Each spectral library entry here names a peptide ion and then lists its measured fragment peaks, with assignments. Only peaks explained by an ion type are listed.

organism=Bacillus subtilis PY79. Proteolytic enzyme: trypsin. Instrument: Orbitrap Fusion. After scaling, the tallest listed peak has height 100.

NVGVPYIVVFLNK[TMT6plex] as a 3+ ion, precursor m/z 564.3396
[120.081, 44%] "imm F"
[136.076, 7%] "imm Y"
[186.124, 50%] "a2"
[214.119, 37%] "b2"
[230.171, 40%] "cleaved tag"
[233.129, 27%] "internal PY-CO"
[261.124, 51%] "internal PY"
[271.142, 23%] "b3"
[342.215, 6%] "a4"
[346.214, 7%] "internal VVF"
[360.193, 4%] "internal VPY"
[370.210, 12%] "b4"
[374.209, 44%] "internal PYI"
[376.277, 39%] "y1"
[417.215, 6%] "internal GVPY"
[473.281, 21%] "internal VPYI"
[490.321, 100%] "y2"
[572.348, 6%] "internal PYIVV"
[603.406, 57%] "y3"
[613.300, 4%] "b6-NH3"
[630.327, 9%] "b6"
[726.386, 9%] "b7-NH3"
[743.412, 12%] "b7"
[750.474, 67%] "y4"
[825.453, 5%] "b8-NH3"
[842.481, 5%] "b8"
[849.543, 34%] "y5"
[948.611, 18%] "y6"
[1061.695, 6%] "y7"
P(correct): 99%

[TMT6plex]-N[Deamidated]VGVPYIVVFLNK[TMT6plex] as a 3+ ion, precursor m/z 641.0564
[120.081, 10%] "imm F"
[136.076, 2%] "imm Y"
[171.150, 2%] "internal VV-CO"
[199.145, 2%] "internal VV"
[219.150, 3%] "internal VF-CO"
[230.171, 30%] "cleaved tag"
[233.129, 8%] "internal PY-CO"
[233.166, 4%] "internal FL-CO"
[247.145, 2%] "internal VF"
[261.124, 9%] "internal PY"
[261.161, 2%] "internal FL"
[345.199, 3%] "b1"
[346.213, 3%] "internal VVF"
[374.209, 5%] "internal PYI"
[376.277, 23%] "y1"
[416.272, 2%] "a2"
[444.268, 5%] "b2"
[473.292, 8%] "a3"
[490.321, 51%] "y2"
[501.289, 24%] "b3"
[572.363, 16%] "a4"
[600.358, 100%] "b4"
[603.405, 30%] "y3"
[697.411, 28%] "b5"
[733.450, 2%] "y4-NH3"
[750.474, 31%] "y4"
[832.481, 12%] "a6"
[849.542, 7%] "y5"
[860.474, 48%] "b6"
[945.563, 4%] "a7"
[948.610, 2%] "y6"
[973.558, 15%] "b7"
[1072.626, 3%] "b8"
P(correct): 99%